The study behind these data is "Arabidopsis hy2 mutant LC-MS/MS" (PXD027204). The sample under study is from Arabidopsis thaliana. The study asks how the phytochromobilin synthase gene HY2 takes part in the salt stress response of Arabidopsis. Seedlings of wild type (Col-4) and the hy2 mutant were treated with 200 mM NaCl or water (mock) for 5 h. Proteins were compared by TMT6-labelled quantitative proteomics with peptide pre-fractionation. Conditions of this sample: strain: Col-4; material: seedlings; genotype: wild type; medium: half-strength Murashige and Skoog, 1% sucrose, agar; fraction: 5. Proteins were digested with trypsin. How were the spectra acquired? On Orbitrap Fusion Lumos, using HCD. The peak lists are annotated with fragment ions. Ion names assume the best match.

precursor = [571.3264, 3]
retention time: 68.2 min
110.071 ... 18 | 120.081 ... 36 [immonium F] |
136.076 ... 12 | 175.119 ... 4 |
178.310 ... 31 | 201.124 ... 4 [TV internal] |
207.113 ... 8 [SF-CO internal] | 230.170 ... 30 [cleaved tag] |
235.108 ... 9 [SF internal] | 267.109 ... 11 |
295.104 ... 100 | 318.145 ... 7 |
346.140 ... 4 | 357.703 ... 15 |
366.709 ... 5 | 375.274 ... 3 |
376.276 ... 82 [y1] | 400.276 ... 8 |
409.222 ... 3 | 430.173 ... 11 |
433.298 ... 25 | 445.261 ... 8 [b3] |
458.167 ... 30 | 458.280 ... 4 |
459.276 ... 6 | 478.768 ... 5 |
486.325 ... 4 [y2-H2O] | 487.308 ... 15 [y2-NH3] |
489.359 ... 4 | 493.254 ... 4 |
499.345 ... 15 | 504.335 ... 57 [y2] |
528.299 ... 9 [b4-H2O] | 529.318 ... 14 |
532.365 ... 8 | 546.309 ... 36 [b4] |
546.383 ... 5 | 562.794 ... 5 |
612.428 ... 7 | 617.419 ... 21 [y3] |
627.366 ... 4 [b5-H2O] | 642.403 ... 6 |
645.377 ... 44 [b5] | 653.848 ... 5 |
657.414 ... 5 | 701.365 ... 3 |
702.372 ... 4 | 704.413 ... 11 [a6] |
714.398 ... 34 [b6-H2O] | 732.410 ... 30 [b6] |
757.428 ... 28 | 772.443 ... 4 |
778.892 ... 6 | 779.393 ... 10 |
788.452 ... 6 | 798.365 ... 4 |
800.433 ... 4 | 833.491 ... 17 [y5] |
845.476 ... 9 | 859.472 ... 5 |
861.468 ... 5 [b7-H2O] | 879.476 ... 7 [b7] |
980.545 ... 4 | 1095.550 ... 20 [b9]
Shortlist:
  (tmt)-GSATVSFTDLQK(tmt), 0.99
Molecular formula: C70[13C]8H128N16[15N]2O24 | Mass error: +0.9 ppm | Explained intensity: 51% | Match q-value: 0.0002 | Measured neutral mass: 1710.957 Da | Residues whose order the peaks leave open: G1-A3, T8-D9